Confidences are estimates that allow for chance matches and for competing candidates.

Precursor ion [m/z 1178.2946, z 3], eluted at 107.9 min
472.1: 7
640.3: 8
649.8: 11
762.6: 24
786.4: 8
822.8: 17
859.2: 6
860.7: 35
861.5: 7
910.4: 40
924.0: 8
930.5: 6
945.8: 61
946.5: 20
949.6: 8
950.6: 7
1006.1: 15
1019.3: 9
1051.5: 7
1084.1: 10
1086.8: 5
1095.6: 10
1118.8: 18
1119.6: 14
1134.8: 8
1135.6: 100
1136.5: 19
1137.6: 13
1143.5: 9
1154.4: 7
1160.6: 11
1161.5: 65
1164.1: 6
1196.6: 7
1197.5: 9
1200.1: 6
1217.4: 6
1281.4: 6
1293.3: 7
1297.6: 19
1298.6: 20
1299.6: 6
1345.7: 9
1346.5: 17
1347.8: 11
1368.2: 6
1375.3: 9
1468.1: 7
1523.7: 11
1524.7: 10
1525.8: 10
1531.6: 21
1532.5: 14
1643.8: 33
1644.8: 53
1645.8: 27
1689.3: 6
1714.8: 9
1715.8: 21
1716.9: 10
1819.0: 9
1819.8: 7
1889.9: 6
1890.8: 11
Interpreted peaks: [(472.1, "y4"), (649.8, "b9^2+"), (762.6, "b11^2+"), (786.4, "y7"), (822.8, "y14^2+"), (860.7, "b13^2+"), (910.4, "b14^2+"), (945.8, "b15^2+"), (949.6, "y8"), (1051.5, "b17^2+"), (1118.8, "y20^2+"), (1135.6, "y9"), (1136.5, "y9 iso1"), (1143.5, "b19^2+"), (1160.6, "y21-17^2+ or y21-18^2+"), (1196.6, "b8"), (1200.1, "b20^2+"), (1297.6, "b9"), (1298.6, "y23-17^2+ or y23-18^2+"), (1345.7, "y11"), (1523.7, "b11"), (1524.7, "b11 iso1"), (1531.6, "b25^2+"), (1643.8, "y14"), (1714.8, "y15"), (1819.0, "b14"), (1889.9, "b15")]
Leading candidate: [TMT6plex]-GRNDTFYLTPEPVVAPNSPIWYSVQPISR
Chance of being right: 90%
Elemental formula: C160[13C]4H247N40[15N]O46
Calculated monoisotopic mass: 3531.8353 Da
Share of listed intensity explained: 53%
Bonds covered: 13 of 28
Source protein: Transcriptional regulator QRICH1 (Qrich1, Q3UA37)
Protein's organism: Mus musculus

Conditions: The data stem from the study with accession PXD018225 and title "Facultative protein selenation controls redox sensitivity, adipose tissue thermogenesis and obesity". The specimen is from Mus musculus. Cleaved with trypsin. Tandem mass spectra were obtained on LTQ Orbitrap Velos by means of CID fragmentation. Fragment m/z values are accurate only to about 0.5.